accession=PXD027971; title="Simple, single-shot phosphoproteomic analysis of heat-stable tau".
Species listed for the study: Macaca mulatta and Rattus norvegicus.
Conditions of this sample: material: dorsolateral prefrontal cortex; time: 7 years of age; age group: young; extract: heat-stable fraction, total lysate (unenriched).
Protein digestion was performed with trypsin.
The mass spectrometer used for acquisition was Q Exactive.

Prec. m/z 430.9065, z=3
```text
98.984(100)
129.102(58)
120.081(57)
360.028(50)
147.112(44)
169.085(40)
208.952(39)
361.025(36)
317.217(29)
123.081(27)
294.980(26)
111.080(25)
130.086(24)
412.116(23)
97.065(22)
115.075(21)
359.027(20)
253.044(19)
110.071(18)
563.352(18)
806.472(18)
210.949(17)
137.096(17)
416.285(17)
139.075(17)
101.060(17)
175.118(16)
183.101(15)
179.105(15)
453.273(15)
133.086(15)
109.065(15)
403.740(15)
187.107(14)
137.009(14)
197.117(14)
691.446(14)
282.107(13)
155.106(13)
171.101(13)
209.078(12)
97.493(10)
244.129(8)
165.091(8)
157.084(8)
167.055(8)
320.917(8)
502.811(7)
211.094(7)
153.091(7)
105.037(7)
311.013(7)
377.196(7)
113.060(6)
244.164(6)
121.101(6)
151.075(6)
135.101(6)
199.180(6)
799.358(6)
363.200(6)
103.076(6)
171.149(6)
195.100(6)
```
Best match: NGDVVDKFVGIK (prob. 99%)
Modifications: none | Calculated mass: 1289.6980 Da | Precursor error: -0.2 ppm | Backbone bonds with an ion: 8 of 11 | Order taken from the database: N1-D3, G10-I11
Interpreted peaks:
m/z 120.081: imm. F
m/z 129.102: y1-H2O
m/z 130.086: y1-NH3
m/z 147.112: y1
m/z 317.217: y3
m/z 403.740: y7++
m/z 416.285: y4
m/z 453.273: y8++
m/z 502.811: y9++
m/z 563.352: y5
m/z 691.446: y6
m/z 806.472: y7